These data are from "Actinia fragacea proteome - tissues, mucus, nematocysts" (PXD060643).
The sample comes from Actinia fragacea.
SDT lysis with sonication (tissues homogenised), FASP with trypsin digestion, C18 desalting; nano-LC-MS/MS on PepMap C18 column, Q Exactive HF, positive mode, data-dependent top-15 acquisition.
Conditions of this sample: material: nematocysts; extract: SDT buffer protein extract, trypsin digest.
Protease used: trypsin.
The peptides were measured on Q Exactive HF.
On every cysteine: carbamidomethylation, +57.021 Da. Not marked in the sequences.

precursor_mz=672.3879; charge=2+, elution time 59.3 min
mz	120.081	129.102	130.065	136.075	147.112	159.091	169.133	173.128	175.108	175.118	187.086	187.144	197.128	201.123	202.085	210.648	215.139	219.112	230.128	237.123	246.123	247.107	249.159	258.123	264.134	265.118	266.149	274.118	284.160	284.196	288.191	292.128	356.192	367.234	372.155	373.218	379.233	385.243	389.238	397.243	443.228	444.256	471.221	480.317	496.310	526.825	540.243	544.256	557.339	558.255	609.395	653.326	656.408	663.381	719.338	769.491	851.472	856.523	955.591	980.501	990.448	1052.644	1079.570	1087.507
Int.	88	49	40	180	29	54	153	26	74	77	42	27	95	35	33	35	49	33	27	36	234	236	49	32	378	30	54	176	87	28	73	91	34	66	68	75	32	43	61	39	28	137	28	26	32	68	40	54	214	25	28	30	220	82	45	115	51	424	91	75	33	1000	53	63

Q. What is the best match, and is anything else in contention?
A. QYPVSLVLAPTR - 99%

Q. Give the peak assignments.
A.
ion	m/z
Imm-Y	136.075
internal PV-CO	169.133
internal SL-CO	173.128
y1	175.118
internal PV	197.128
internal SL	201.123
a2	264.134
internal PVS-H2O	266.149
b2-H2O	274.118
internal PVS	284.160
internal VLA	284.196
b2	292.128
y3-NH3	356.192
b3-NH3	372.155
y3	373.218
internal PVSL	397.243
y4	444.256
b4-NH3	471.221
internal PVSLV	496.310
y10^2	526.825
y5	557.339
b5-NH3	558.255
internal PVSLVL	609.395
y6	656.408
precursor-H2O^2	663.381
y7	769.491
y8	856.523
y9	955.591
y10	1052.644

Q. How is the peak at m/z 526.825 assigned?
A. That peak, m/z 526.825, is y10^2: the last 10 residues (PVSLVLAPTR), charge 2+.

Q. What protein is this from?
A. RNA helicase (LOC116291799, A0A6P8HGB7, Actinia tenebrosa), residues 269 to 280.